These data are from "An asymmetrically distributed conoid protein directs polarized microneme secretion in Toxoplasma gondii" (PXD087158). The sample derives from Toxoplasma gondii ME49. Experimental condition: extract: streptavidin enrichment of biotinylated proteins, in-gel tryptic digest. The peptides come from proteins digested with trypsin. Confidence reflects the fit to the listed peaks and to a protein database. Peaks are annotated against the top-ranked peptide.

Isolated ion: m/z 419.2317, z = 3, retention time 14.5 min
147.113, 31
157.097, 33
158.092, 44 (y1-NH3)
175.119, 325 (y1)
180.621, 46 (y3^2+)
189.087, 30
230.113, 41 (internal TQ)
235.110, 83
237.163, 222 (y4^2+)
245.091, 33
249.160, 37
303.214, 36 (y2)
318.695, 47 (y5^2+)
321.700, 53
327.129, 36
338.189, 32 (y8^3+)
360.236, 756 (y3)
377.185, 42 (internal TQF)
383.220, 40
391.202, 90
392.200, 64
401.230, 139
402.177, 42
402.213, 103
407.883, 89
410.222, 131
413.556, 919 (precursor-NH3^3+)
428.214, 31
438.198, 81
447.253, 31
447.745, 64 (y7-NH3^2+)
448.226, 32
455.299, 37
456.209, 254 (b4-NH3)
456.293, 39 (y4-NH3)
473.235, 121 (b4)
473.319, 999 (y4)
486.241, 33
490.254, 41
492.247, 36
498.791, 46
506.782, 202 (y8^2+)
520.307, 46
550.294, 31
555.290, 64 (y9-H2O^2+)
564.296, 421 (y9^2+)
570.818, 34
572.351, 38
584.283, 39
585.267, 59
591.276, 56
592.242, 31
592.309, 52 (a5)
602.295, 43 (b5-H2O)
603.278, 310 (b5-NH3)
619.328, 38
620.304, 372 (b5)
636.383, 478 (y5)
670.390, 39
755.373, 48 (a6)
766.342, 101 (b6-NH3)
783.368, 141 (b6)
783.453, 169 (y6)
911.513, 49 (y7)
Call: KDTQFYLGKR
Estimated probability: 0.99
PTMs: none | Error: +1.0 ppm | Bond coverage: 9 of 9 | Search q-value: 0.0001 | Precursor neutral mass: 1254.673 Da | Residues the ladder does not order: none